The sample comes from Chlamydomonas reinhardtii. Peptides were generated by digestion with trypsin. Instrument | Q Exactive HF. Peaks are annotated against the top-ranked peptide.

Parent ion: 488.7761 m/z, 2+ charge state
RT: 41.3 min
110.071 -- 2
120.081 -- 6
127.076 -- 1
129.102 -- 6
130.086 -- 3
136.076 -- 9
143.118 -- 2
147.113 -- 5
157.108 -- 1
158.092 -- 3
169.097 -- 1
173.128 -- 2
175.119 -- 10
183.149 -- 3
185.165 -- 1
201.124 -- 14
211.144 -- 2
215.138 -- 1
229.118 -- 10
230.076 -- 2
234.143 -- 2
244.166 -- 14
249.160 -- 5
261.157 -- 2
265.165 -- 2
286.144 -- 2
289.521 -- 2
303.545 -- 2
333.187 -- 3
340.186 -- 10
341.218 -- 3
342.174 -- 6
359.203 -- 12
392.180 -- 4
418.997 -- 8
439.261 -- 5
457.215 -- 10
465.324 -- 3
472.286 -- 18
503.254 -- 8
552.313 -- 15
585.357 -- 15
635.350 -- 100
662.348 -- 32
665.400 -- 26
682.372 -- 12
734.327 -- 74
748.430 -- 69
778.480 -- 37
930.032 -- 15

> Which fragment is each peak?
136.076  immonium Y
157.108  y1-H2O
158.092  y1-NH3
175.119  y1
183.149  LP-CO internal
201.124  a2
211.144  LP internal
229.118  b2
342.174  y3-NH3
359.203  y3
472.286  y4
635.350  y5
748.430  y6

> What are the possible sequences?
DLIYLPSR
Confidence: near certain

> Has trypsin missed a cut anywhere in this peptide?
No missed cleavages.